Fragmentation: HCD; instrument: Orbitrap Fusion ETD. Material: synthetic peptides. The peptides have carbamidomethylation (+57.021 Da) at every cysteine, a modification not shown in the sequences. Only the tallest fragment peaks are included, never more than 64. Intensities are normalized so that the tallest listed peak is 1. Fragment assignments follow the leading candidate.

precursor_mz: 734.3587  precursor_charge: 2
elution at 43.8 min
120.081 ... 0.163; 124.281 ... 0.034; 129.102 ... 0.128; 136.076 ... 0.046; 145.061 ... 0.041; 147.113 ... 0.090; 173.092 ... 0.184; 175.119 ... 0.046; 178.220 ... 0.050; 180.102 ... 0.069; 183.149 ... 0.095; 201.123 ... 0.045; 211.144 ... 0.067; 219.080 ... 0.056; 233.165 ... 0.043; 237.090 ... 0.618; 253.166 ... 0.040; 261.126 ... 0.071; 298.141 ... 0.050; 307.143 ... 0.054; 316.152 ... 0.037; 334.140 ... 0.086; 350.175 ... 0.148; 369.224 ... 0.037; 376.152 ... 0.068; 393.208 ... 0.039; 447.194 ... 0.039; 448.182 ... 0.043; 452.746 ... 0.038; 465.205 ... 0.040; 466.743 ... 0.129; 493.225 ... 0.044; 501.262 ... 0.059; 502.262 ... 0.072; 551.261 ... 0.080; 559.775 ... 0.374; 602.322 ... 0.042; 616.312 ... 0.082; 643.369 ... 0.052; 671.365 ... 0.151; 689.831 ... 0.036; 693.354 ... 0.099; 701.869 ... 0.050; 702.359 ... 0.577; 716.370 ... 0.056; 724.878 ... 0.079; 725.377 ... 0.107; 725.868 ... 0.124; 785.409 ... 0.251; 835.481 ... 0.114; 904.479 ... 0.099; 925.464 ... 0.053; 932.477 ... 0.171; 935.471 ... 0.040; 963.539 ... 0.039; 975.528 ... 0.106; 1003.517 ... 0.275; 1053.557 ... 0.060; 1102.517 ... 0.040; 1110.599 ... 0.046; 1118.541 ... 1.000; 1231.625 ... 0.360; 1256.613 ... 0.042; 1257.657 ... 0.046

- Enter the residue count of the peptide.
  A total of 13 residues.

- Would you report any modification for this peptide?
  Yes. Present: oxidation on M12.

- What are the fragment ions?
  y2 (237.09), y3 (350.18), y4 (465.21), b4 (501.26), b6 (671.37), b7 (785.41), b7²⁺ (393.21), b8 (932.48), b8²⁺ (466.74), b9 (1003.52), b9²⁺ (502.26), b10 (1118.54), b10²⁺ (559.78), b11 (1231.63), b11²⁺ (616.31), b12²⁺ (689.83), y2-CH4SO (173.09), y2-H2O (219.08), y4-H2O (447.19), b2-NH3 (253.17), b10-NH3²⁺ (551.26), a6 (643.37), a8 (904.48), a9 (975.53), p-CH4SO²⁺ (702.36), int LM(ox) (261.13), int FAD (334.14), int DLM(ox) (376.15), int NFAD (448.18), F immonium (120.08)

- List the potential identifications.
  - LRACGLNFADLM(ox)A	99%

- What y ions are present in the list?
  y2, y3 and y4.